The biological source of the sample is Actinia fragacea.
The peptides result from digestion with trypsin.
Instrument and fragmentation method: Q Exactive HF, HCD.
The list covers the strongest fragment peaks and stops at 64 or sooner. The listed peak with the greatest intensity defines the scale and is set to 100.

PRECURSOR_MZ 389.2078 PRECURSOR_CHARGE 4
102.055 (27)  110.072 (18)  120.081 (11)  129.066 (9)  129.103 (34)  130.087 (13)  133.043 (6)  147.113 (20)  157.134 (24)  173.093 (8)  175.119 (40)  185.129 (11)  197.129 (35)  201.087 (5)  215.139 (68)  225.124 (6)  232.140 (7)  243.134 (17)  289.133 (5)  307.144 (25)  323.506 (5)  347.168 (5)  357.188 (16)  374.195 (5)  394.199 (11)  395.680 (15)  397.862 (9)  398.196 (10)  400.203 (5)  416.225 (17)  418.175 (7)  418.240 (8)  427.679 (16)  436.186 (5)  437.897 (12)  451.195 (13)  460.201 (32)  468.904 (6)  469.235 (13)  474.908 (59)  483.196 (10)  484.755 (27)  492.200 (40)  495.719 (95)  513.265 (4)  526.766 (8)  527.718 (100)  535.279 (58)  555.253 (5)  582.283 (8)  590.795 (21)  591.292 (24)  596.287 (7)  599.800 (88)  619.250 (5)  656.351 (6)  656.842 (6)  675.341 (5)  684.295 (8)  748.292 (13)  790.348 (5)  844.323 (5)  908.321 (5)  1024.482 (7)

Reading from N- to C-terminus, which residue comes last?
Arginine, i.e. R.

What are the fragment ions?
{"E immonium": 102.055, "H immonium": 110.072, "y1": 175.119, "a2": 215.139, "b2-H2O": 225.124, "b2": 243.134, "y7+++": 323.506, "y8+++": 357.188, "y9+++": 400.203, "y6++": 416.225, "y3": 418.240, "y10+++": 437.897, "y7++": 484.755, "y8-NH3++": 526.766, "y8++": 535.279, "y9-H2O++": 590.795, "y9-NH3++": 591.292, "y9++": 599.800, "y5": 675.341}

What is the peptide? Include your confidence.
IEIETHRQEKDR
Conf.: confident